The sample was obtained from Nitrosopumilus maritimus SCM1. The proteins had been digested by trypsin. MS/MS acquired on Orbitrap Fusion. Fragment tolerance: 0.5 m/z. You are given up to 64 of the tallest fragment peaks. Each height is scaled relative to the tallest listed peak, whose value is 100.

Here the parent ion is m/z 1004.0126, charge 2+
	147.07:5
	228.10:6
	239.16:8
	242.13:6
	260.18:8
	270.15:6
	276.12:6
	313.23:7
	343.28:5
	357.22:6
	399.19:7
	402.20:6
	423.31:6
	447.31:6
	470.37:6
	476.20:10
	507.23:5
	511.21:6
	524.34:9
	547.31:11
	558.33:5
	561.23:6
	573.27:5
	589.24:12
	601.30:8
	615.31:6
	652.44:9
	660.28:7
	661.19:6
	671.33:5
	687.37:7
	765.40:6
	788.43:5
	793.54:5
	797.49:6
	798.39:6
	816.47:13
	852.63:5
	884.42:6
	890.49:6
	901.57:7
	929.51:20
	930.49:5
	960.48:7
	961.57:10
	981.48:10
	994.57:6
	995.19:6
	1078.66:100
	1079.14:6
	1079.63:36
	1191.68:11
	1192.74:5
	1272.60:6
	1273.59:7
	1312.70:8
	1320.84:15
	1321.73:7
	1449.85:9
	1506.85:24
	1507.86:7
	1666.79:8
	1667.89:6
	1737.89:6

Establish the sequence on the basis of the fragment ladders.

Precursor record: m/z 1004.0126 | charge 2+ | neutral mass 2006.011 Da.

y fragments, read from the C-terminus, starting with one water and one proton (19.018):
y1 147.07: +128.05 = K/Q
y2 260.18: +113.11 = L/I
y3 423.31: +163.13 = Y
y4 524.34: +101.03 = T
y5 652.44: +128.10 = K/Q
y6 765.40: +112.96 = L/I
y7 852.63: +87.23 = S
y8 981.48: +128.85 = E
y9 1078.66: +97.18 = P
y10 1191.68: +113.02 = L/I
y11 1320.84: +129.16 = E
y12 1449.85: +129.01 = E
y13 1506.85: +57.00 = G
y14 1666.79: +159.94 = C(+57.02)
y15 1737.89: +71.10 = A
Subtracting the last y ion from MH+: 269.13 = a gap that could be L/I + R

With a proton (1.007) as the starting point, the b ladder from the N-terminus reads:
b? 270.15: +269.14 = a gap that could be L/I + R
b? 558.33: +288.18 = a gap that could be C(+57.02) + K/Q
b? 687.37: +129.04 = E
b? 816.47: +129.10 = E
b? 929.51: +113.04 = L/I

What the steps support is [269.14 Da]AC[Carbamidomethyl]GEELPESL(K/Q)TYL(K/Q); they leave the rest open. Leu and Ile weigh the same, so both are written L.

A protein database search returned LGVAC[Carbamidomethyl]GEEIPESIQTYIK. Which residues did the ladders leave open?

LGV weighs 269.174, for the gap of 269.14.
Whole peptide: calculated 2006.003 Da, measured 2006.011.

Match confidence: 0.99
Peak annotations: 147.07 is y1 | 260.18 is y2 | 423.31 is y3 | 524.34 is y4 | 652.44 is y5 | 765.40 is y6 | 852.63 is y7 | 981.48 is y8 | 1078.66 is y9 | 1191.68 is y10 | 1320.84 is y11 | 1449.85 is y12 | 1506.85 is y13 | 1666.79 is y14 | 1737.89 is y15 | 270.15 is b3 | 558.33 is b6 | 687.37 is b7 | 816.47 is b8 | 929.51 is b9 | 313.23 is a4 | 788.43 is a8 | 901.57 is a9 | 995.19 is prec-H2O++ | 930.49 is b9 isotope | 1192.74 is y10 isotope | 1321.73 is y11 isotope | 1507.86 is y13 isotope | 1667.89 is y14 isotope